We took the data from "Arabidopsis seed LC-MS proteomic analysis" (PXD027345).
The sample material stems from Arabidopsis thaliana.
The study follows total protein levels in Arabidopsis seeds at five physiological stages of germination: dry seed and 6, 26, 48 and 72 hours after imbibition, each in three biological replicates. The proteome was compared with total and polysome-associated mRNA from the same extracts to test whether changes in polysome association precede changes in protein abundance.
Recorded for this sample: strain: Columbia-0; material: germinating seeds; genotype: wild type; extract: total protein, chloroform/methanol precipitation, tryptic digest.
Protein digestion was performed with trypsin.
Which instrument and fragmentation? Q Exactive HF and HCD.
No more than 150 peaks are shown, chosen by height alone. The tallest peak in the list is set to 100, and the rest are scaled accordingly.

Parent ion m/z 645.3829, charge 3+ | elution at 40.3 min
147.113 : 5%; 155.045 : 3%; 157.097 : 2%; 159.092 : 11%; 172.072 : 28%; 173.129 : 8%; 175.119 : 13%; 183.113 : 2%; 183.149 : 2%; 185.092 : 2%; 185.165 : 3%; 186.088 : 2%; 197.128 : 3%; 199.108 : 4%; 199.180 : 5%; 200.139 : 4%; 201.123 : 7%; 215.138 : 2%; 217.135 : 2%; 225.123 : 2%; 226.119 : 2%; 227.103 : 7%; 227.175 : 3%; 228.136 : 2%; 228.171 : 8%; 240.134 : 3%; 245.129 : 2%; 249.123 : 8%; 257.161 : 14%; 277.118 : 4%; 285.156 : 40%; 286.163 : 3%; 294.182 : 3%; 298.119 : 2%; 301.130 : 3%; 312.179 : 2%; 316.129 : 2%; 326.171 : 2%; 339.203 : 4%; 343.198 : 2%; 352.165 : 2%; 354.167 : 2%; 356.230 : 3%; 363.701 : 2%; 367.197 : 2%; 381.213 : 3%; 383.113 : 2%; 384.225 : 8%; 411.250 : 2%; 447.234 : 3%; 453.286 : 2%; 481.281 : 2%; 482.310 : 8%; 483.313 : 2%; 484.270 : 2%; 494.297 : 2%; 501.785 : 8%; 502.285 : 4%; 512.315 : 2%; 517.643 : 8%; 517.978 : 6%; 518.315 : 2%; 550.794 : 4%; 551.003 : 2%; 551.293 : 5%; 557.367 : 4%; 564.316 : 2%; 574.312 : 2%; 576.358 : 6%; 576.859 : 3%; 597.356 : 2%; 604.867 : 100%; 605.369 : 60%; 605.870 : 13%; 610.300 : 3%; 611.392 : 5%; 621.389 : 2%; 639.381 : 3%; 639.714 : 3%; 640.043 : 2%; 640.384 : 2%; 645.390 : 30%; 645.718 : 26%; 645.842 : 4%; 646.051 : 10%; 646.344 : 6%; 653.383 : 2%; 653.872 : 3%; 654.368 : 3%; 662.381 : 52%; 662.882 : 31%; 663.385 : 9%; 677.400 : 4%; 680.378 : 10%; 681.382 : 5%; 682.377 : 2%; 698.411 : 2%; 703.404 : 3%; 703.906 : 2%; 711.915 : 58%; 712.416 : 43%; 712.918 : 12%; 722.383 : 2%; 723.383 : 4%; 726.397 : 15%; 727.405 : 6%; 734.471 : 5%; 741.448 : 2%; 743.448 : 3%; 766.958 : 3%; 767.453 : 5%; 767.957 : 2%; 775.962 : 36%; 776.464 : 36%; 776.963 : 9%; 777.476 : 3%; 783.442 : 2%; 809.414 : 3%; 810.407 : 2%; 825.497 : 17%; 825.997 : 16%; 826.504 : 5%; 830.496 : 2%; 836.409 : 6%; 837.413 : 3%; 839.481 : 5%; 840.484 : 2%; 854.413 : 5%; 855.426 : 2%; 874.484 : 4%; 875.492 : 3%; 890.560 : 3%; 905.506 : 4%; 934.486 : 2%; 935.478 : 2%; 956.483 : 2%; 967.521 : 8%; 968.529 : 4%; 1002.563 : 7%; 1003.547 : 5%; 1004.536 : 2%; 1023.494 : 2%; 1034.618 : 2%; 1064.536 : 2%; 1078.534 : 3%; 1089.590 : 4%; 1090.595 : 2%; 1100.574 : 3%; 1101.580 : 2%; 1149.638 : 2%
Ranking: {"GNIVKVN[Deamidated]GPFGVIRPPLR": "very high"}
Modified residues: deamidation on N7; Monoisotopic mass: 1933.1262 Da; Precursor error: +0.4 ppm; Intensity explained: 63%; Cleavages seen: 9 of 17; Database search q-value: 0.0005; Source protein: 12S seed storage protein CRB (CRB, P15456); Taxon: Arabidopsis thaliana; Measured neutral mass: 1933.127 Da; Order not fixed by the main ion series: G1-N2, P9-R14, P15-L17
Labelled peaks:
| m/z | ion |
|---|---|
| 155.05 | b2-NH3 |
| 157.10 | int. GV |
| 172.07 | b2 |
| 175.12 | y1 |
| 200.14 | int. NI-CO |
| 217.14 | int. PF-CO |
| 228.14 | int. NI |
| 228.17 | int. VK |
| 245.13 | int. PF |
| 257.16 | a3 |
| 285.16 | b3 |
| 343.20 | int. KVN[Deamidated] |
| 356.23 | a4 |
| 367.20 | b4-NH3 |
| 384.23 | b4 |
| 482.31 | y4 |
| 483.31 | y4 isotope |
| 512.32 | b5 |
| 576.36 | y10^2+ |
| 576.86 | y10^2+ isotope |
| 604.87 | y11^2+ |
| 605.37 | y11^2+ isotope |
| 605.87 | y11^2+ 2nd isotope |
| 611.39 | b6 |
| 621.39 | y5-NH3 |
| 639.38 | p-H2O^3+ |
| 639.71 | p-H2O^3+ isotope |
| 640.04 | p-H2O^3+ 2nd isotope |
| 653.87 | y12-NH3^2+ |
| 654.37 | y12-NH3^2+ isotope |
| 662.38 | y12^2+ |
| 662.88 | y12^2+ isotope |
| 663.39 | y12^2+ 2nd isotope |
| 703.40 | y13-NH3^2+ |
| 703.91 | y13-NH3^2+ isotope |
| 711.92 | y13^2+ |
| 712.42 | y13^2+ isotope |
| 712.92 | y13^2+ 2nd isotope |
| 734.47 | y6-NH3 |
| 767.45 | y14-NH3^2+ |
| 767.96 | y14-NH3^2+ isotope |
| 775.96 | y14^2+ |
| 776.46 | y14^2+ isotope |
| 776.96 | y14^2+ 2nd isotope |
| 783.44 | b8 |
| 825.50 | y15^2+ |
| 826.00 | y15^2+ isotope |
| 826.50 | y15^2+ 2nd isotope |
| 890.56 | y8-NH3 |